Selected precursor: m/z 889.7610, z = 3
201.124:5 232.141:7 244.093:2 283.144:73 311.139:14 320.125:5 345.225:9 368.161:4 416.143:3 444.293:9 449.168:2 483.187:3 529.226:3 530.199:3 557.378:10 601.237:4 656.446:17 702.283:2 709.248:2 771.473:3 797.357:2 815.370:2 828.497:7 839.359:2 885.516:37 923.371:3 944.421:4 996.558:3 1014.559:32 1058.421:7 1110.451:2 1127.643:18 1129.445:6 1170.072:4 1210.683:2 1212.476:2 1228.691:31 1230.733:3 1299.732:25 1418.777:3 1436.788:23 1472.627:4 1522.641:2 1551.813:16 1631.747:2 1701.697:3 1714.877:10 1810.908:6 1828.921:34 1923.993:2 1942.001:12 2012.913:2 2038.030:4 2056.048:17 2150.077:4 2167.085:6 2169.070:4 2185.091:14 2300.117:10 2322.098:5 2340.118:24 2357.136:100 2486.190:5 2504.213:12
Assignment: YFGDENINYDHATLEGGDVLVIGR 0.99
Calculated mass: 2666.2613 Da | Explained intensity: 89% | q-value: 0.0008 | Precursor neutral mass: 2666.261 Da | Residues whose order the peaks leave open: G23-R24
Labelled peaks:
232.141 → y2
345.225 → y3
444.293 → y4
557.378 → y5
656.446 → y6
771.473 → y7
828.497 → y8
885.516 → y9
1014.559 → y10
1127.643 → y11
1228.691 → y12
1299.732 → y13
1436.788 → y14
1551.813 → y15
1714.877 → y16
1828.921 → y17
1942.001 → y18
2056.048 → y19
2185.091 → y20
2300.117 → y21
2357.136 → y22
2504.213 → y23
311.139 → b2
368.161 → b3
483.187 → b4
839.359 → b7
1210.683 → y12-18
1418.777 → y14-18
1810.908 → y17-18
1923.993 → y18-18
2038.030 → y19-18
2167.085 → y20-18
2340.118 → y22-17
1170.072 → y22-18(2+)
2486.190 → y23-18
709.248 → b6-17
283.144 → a2
244.093 → int. EN
320.125 → int. FGD
416.143 → int. GDEN
449.168 → int. FGDE
530.199 → int. NYDH

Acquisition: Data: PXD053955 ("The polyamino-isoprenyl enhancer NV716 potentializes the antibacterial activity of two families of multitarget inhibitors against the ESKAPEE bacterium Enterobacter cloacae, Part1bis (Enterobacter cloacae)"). Sample: Enterobacter cloacae. Experimental condition: strain: ATCC 23355; material: cell lysate; extract: streptavidin enrichment of click-labelled proteins. The peptides result from digestion with trypsin. Measured on Q Exactive Plus. Peaks come from MaxQuant's processed lists, in which most multiply charged fragments are given as 1+.